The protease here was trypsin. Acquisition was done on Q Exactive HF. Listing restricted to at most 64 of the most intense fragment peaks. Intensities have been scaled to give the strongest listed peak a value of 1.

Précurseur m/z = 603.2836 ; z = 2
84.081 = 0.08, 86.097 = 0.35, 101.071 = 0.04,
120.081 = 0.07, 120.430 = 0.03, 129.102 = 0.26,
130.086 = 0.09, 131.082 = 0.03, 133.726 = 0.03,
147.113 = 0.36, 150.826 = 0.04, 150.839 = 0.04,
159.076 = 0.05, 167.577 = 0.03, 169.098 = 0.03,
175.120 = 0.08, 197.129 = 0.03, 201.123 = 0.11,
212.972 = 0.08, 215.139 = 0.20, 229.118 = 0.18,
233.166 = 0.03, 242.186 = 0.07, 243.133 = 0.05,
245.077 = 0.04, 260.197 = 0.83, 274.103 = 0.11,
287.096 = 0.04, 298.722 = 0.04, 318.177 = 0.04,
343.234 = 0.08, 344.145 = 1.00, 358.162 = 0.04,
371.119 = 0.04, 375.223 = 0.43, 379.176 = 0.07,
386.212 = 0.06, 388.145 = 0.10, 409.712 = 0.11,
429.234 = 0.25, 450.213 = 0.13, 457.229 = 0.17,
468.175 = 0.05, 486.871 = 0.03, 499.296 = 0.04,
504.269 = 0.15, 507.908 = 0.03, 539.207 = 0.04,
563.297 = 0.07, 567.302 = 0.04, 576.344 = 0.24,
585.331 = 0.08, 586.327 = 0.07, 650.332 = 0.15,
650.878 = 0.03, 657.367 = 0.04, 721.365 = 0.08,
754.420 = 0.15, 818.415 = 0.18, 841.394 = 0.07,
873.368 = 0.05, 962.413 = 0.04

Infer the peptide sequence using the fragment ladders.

A precursor at m/z 603.2836 with charge 2+ means a neutral mass of 1204.553 Da.

y series, read from the C-terminus, starting from water plus a proton (19.018):
y1 175.120: +156.102 = R
y3 379.176: +204.056 = a gap that may be G + M(+15.99) (this step gives no order)
y4 450.213: +71.037 = A
y5 563.297: +113.084 = L/I
y6 650.332: +87.035 = S
y7 721.365: +71.033 = A
y8 818.415: +97.050 = P
Gap between the last y ion and the whole peptide (MH+): 387.14 = an unassigned stretch

b-ion series, N-terminus onward, starting at 1.007 (a proton):
b2 159.076: +158.069 = a gap that may be A + S, or G + T (this step gives no order)
b3 274.103: +115.027 = D
b4 388.145: +114.042 = N

Partial sequence: <158.069>DNPASLA<204.056>R. Mass does not tell L from I, so L stands for either.

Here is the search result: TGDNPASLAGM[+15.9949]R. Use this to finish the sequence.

The gap of 158.069 is TG, calculated 158.069.
The gap of 204.056 is GM[+15.9949], calculated 204.057.
The peptide's calculated mass is 1204.551 Da.

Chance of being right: 99%
Fragment assignments: [(86.097, "L/I immonium"), (131.082, "a2"), (159.076, "b2"), (175.120, "y1"), (274.103, "b3"), (371.119, "b4-NH3"), (379.176, "y3"), (386.212, "y4-CH4SO"), (388.145, "b4"), (409.712, "y8 2+"), (450.213, "y4"), (468.175, "b5-NH3"), (499.296, "y5-CH4SO"), (539.207, "b6-NH3"), (563.297, "y5"), (586.327, "y6-CH4SO"), (650.332, "y6"), (657.367, "y7-CH4SO"), (721.365, "y7"), (754.420, "y8-CH4SO"), (818.415, "y8")]